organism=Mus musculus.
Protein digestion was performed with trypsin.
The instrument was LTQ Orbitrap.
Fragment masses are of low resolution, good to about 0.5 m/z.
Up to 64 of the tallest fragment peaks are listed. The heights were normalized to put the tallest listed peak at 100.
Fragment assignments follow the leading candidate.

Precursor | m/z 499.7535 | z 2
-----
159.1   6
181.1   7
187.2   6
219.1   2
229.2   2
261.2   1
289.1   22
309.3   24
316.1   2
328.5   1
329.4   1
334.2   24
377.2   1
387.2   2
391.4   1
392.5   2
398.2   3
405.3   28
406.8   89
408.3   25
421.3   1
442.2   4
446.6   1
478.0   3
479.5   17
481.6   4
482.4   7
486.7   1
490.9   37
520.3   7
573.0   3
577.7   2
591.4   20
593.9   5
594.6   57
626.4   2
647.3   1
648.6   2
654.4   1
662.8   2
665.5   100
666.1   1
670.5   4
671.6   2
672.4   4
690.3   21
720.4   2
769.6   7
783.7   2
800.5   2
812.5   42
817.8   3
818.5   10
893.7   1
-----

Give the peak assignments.
181.1	y1 +R[+6.0201]
309.3	y2 +Q
408.3	y3 +V
479.5	y4 +A
594.6	y5 +D
665.5	y6 +A
812.5	y7 +F
406.8	y7²⁺
187.2	b2 +DA
334.2	b3 +F
405.3	b4 +A
520.3	b5 +D
591.4	b6 +A
690.3	b7 +V
818.5	b8 +Q
387.2	b4-H2O
672.4	b7-H2O
800.5	b8-H2O
159.1	a2
490.9	p-H2O²⁺

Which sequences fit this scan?
DAFADAVQR[+6.0201], 99%

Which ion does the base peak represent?
It is y6 at m/z 665.5: the last 6 residues (ADAVQR), charge 1+.